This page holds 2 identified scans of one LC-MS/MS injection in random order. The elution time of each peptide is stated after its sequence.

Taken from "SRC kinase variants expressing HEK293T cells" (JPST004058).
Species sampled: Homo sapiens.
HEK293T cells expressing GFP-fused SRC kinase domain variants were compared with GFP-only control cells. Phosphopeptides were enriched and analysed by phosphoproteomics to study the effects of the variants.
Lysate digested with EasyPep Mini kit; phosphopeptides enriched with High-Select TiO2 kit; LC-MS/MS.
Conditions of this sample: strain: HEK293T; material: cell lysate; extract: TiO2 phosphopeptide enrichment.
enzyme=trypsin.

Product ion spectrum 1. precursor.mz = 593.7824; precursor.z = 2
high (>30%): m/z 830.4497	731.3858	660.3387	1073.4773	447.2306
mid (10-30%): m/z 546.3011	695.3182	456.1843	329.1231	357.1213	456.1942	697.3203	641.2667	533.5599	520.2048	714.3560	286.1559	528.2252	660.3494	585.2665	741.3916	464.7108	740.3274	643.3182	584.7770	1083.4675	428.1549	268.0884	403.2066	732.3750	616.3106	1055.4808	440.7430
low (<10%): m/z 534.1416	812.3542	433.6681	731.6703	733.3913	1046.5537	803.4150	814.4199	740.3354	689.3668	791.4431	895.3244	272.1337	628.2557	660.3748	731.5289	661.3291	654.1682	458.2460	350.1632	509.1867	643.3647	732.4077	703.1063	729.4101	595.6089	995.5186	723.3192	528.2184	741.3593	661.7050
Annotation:
* 447.2306 = y4
* 546.3011 = y5
* 660.3387 = y6
* 731.3858 = y7
* 830.4497 = y8
* 1073.4773 = y9
* 357.1213 = b2
* 456.1942 = b3
* 641.2667 = b5
* 740.3354 = b6
* 272.1337 = y2-17
* 643.3182 = y6-17
* 714.3560 = y7-17
* 1055.4808 = y9-18
* 723.3192 = b6-17
* 329.1231 = a2
* 584.7770 = precursor-18^2
* 585.2665 = precursor-17^2
Sequences that fit:
#1 LY[+79.9663]VANVGTNR, probability 0.99
Retention time: 24.9 min

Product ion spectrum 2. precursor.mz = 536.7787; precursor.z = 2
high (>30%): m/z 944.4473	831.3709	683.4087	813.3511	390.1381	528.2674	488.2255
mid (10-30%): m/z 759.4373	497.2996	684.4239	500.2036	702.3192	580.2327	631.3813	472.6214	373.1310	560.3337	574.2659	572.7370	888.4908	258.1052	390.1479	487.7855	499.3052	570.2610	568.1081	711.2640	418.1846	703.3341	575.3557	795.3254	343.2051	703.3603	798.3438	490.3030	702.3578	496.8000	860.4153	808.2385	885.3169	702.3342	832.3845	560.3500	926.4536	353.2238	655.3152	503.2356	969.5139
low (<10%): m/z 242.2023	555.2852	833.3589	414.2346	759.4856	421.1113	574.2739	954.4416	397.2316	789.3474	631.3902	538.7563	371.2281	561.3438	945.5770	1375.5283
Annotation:
* 390.1381 = y2
* 503.2356 = y3
* 574.2659 = y4
* 702.3192 = y5
* 831.3709 = y6
* 944.4473 = y7
* 371.2281 = b3
* 683.4087 = b6
* 926.4536 = b7
* 813.3511 = y6-18
* 353.2238 = b3-18
* 487.7855 = precursor-98^2
* 528.2674 = precursor-17^2
Sequences that fit:
#1 KIEQAIY[+79.9663]K, probability 0.99
Retention time: 16.9 min